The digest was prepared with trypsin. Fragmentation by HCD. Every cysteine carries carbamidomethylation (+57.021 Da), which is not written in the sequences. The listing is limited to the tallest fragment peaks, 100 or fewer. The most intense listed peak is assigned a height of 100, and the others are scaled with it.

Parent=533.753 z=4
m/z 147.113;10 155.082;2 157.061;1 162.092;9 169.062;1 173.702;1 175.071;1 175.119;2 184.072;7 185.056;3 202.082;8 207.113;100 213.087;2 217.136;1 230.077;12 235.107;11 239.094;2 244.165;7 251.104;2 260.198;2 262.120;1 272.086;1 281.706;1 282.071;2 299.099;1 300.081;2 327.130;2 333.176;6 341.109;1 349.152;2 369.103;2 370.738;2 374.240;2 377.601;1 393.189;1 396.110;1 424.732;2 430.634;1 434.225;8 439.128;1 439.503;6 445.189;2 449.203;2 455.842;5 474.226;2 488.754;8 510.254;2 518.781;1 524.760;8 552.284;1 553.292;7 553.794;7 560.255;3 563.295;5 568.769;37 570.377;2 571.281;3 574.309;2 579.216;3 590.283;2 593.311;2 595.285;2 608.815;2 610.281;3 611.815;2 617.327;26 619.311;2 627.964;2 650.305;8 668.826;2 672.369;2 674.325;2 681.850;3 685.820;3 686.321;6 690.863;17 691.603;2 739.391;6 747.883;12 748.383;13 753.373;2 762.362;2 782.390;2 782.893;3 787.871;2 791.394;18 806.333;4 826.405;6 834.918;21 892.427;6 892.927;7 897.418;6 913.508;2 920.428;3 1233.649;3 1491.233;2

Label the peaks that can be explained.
{"147.113": "y1 +K", "333.176": "y3 +GE", "434.225": "y4 +T", "571.281": "y5 +H", "553.292": "y9(2+)", "1233.649": "y11 +GA", "617.327": "y11(2+)", "690.863": "y12(2+) +F", "747.883": "y13(2+) +N", "791.394": "y14(2+) +S", "834.918": "y15(2+) +S", "892.427": "y16(2+) +D", "595.285": "y16(3+)", "235.107": "b2 +SF", "349.152": "b3 +N", "608.815": "y11-17(2+)", "681.850": "y12-18(2+)", "782.390": "y14-18(2+)", "782.893": "y14-17(2+)", "826.405": "y15-17(2+)", "920.428": "b17-17(2+)", "207.113": "a2", "157.061": "SS-18 internal", "175.071": "SS internal", "184.072": "SN-18 internal", "202.082": "SN internal", "230.077": "ND internal", "262.120": "FN internal", "553.794": "y9(2+)+i", "748.383": "y13(2+)+i", "892.927": "y16(2+)+i"}

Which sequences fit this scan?
SFNDSSNFGAHQRIHTGEK
Probability correct: 99%

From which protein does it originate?
Zinc finger protein with KRAB and SCAN domains 2 (ZKSCAN2, Q63HK3), residues 811 to 829.